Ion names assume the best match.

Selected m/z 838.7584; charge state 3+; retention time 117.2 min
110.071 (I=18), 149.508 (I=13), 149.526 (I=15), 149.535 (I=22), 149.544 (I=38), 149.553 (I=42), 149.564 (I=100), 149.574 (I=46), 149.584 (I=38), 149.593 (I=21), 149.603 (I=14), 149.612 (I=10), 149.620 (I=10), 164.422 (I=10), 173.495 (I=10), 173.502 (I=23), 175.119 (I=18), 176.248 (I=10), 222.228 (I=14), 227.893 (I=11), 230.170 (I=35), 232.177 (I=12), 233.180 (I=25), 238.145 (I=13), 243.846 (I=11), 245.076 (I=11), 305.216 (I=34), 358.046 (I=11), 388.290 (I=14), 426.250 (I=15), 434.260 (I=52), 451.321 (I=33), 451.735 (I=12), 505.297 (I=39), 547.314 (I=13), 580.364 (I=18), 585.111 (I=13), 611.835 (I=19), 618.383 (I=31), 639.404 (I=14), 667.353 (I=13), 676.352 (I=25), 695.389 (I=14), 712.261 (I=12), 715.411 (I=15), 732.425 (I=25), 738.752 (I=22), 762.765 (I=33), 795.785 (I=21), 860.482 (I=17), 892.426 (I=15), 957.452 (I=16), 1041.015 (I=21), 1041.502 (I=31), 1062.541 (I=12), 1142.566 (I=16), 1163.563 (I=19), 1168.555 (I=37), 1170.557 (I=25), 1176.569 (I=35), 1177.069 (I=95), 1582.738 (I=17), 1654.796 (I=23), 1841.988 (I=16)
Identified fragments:
y1 +K[TMTpro] 451.321
y2 +E 580.364
y3 +D 695.389
y4^2 +R 426.250
y6^2 +LE 547.314
y7^2 +E 611.835
y8^2 +E 676.352
y11 +GMD 1654.796
y15^2 1041.015
b1 +[TMTpro]-E 434.260
b2 +A 505.297
b3 +I 618.383
b4 +N 732.425
b5 +Q 860.482
b8 +GMD 1163.563
y8-H2O^2 667.353
intact tag 305.216
Proposed sequence: [TMTpro]-EAINQGMDEELERDEK[TMTpro]
P(correct): 99%
Close rivals: none
Mods: a TMTpro tag on the N-terminus and a TMTpro tag on K16
Chemical formula: C92[13C]14H174N24[15N]4O39S
Monoisotopic mass: 2513.2565 Da
Share of listed intensity explained: 28%
Protein match: Pyruvate dehydrogenase E1 component subunit beta, mitochondrial (Pdhb, Q9D051)
Location: 37-52
Observed mass: 2513.253 Da
Order taken from the database: G6-D8, L11-E12

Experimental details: The origin of the sample is Mus musculus. Proteins were proteolysed with trypsin. Instrument: Orbitrap Fusion; fragmentation: HCD.